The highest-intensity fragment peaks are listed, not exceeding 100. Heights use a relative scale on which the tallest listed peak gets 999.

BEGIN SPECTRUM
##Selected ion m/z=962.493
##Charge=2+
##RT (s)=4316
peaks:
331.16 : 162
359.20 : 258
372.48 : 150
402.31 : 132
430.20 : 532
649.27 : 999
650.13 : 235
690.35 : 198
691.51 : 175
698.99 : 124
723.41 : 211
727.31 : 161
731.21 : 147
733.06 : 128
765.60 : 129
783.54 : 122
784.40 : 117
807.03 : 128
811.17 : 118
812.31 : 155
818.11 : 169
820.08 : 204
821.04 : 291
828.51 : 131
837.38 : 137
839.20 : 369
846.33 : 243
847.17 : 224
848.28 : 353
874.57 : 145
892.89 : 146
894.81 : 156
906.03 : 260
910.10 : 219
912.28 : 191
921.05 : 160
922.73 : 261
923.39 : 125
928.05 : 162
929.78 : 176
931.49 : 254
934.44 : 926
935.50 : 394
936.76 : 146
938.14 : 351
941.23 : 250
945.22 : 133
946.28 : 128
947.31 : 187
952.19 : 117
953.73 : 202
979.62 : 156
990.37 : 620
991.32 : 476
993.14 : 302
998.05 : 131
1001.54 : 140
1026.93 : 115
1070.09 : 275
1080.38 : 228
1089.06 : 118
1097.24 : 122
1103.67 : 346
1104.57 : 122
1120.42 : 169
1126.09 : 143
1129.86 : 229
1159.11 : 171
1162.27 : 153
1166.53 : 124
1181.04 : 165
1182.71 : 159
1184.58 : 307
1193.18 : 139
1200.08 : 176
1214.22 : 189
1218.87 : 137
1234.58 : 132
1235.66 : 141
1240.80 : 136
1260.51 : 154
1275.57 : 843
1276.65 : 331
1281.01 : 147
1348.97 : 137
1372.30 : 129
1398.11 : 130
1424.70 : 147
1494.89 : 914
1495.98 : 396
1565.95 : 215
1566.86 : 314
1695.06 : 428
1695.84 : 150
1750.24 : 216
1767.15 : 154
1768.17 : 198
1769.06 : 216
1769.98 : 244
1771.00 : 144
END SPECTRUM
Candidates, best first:
- (+229.16)-EAPYMLPEDVFVER, high
Chemical formula: C85[13C]4H135N18[15N]O26S
Calculated monoisotopic mass: 1922.9651 Da
Matched intensity: 36%
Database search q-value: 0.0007
From protein: Protein EFR3 homolog B (EFR3B, Q9Y2G0)
Protein positions: 626-639
Residues whose order the peaks leave open: P3-Y4, P7-D9, V10-R14
Marked peaks: 331.16: a1, 359.20: b1, 430.20: b2, 649.27: y5, 650.13: y5 isotope, 690.35: b4, 783.54: y13++, 934.44: b6, 935.50: b6 isotope, 953.73: precursor-H2O++, 990.37: y8, 991.32: y8 isotope, 1103.67: y9, 1104.57: y9 isotope, 1234.58: y10, 1275.57: b9, 1276.65: b9 isotope, 1494.89: y12, 1495.98: y12 isotope

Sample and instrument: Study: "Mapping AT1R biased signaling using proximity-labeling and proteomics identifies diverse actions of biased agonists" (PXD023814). Taxonomy: Homo sapiens. Experimental condition: material: cells (streptavidin-enriched proximity-labeled proteins); genotype: doxycycline-inducible AT1R-APEX overexpression; extract: biotin-streptavidin enrichment; method: TMT multiplexed labeling, Orbitrap. Protease used: trypsin. The fragmentation method was CID. Low-resolution MS/MS; allow 0.5 m/z on fragment masses.